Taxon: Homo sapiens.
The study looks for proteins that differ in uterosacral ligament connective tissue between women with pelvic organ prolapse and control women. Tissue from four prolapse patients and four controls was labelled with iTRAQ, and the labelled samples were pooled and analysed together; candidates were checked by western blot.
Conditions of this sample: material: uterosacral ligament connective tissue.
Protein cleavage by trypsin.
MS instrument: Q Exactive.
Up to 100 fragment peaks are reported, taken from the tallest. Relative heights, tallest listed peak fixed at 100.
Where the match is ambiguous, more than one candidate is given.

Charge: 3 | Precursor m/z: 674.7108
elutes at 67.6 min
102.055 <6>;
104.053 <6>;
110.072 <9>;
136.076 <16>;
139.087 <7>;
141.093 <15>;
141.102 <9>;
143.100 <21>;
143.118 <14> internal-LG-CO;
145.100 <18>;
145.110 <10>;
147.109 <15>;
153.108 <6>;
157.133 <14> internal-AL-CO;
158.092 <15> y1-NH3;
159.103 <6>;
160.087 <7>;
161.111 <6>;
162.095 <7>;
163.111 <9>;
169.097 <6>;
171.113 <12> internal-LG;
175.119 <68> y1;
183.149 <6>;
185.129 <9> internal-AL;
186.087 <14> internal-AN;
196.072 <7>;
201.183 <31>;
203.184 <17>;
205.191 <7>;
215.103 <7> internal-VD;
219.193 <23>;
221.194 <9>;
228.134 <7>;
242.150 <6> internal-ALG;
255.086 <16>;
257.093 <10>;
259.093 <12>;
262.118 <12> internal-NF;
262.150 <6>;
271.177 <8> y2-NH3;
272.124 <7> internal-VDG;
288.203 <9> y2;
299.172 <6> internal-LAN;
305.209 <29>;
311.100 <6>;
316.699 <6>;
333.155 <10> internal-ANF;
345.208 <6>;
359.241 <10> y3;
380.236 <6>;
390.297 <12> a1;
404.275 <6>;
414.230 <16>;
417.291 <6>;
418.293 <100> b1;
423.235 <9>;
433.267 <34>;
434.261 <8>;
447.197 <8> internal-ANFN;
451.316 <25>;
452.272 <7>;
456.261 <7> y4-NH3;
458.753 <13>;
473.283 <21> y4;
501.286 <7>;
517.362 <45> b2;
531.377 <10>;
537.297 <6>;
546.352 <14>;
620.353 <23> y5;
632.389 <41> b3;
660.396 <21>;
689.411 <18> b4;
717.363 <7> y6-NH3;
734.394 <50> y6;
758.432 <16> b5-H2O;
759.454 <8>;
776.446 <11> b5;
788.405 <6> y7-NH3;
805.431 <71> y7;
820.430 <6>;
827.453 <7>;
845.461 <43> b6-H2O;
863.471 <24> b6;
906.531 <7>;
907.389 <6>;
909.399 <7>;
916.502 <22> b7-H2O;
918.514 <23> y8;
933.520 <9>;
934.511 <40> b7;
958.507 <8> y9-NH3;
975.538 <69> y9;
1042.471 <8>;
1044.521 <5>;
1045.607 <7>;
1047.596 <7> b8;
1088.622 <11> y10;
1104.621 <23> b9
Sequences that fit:
  [iTRAQ8plex]-LVDGSSALGLANFNAIR | confident, 99%
Modified residues: an iTRAQ 8-plex tag on the N-terminus | Theoretical neutral mass: 2021.1212 Da | Precursor mass error: -5.3 ppm | Share of listed intensity explained: 59% | Backbone bonds with an ion: 16 of 16 | Protein's organism: Homo sapiens | Precursor neutral mass: 2021.111 Da | Peptide ends: one end was not made by the enzyme | Order not fixed by the main ion series: none